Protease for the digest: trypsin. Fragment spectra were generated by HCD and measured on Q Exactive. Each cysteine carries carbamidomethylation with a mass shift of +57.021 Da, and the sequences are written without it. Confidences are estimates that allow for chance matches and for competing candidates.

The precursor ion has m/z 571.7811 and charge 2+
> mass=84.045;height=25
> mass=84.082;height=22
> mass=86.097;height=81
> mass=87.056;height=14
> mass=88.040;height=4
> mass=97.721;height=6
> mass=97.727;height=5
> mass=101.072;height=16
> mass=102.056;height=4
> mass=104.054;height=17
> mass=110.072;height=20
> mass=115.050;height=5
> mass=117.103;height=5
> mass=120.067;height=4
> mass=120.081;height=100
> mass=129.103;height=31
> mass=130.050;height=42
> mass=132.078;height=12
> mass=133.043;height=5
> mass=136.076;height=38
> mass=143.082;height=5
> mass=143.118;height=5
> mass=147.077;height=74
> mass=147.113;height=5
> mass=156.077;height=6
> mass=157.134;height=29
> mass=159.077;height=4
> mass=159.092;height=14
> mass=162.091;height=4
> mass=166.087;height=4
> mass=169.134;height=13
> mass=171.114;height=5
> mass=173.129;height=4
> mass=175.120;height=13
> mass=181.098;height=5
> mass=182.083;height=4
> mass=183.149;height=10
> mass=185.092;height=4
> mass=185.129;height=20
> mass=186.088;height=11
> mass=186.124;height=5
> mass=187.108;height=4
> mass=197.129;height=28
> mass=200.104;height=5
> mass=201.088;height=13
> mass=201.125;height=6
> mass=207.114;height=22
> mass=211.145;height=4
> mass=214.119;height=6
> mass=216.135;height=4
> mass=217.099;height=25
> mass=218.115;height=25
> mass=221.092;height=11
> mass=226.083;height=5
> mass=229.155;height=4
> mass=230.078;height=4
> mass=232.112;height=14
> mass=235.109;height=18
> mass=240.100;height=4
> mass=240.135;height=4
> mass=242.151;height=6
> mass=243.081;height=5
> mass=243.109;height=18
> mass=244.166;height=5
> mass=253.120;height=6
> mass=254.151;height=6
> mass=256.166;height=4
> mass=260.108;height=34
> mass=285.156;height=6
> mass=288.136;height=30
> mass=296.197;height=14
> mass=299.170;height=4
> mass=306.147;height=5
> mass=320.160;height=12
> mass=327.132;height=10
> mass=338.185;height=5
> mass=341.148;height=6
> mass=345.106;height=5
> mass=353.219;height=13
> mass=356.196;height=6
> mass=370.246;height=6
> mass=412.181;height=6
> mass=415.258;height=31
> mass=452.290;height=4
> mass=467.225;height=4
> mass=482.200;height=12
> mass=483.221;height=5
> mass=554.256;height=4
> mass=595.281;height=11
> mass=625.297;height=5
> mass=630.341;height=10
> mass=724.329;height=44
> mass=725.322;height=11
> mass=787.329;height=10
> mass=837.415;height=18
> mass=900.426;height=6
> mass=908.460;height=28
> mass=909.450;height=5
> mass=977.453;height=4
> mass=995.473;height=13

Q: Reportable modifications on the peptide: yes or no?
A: None.

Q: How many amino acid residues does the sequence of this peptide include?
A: Number of residues: 9.

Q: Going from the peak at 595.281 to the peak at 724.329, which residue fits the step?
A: The observed gap, 129.048, agrees with the residue mass of glutamate (E), 129.043.

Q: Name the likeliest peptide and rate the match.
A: FSAIEQEYR - 99%

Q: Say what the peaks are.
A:
175.120,y1
338.185,y2
467.225,y3
595.281,y4
724.329,y5
837.415,y6
908.460,y7
995.473,y8
235.109,b2
306.147,b3
217.099,b2-H2O
288.136,b3-H2O
207.114,a2
84.045,immonium E-H2O
86.097,immonium L/I
101.072,immonium Q
102.056,immonium E
120.081,immonium F
136.076,immonium Y

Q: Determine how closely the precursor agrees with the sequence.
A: The calculated m/z equals 571.7775; accordingly, the error equals +6.3 ppm.

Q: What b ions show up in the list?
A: b2 and b3.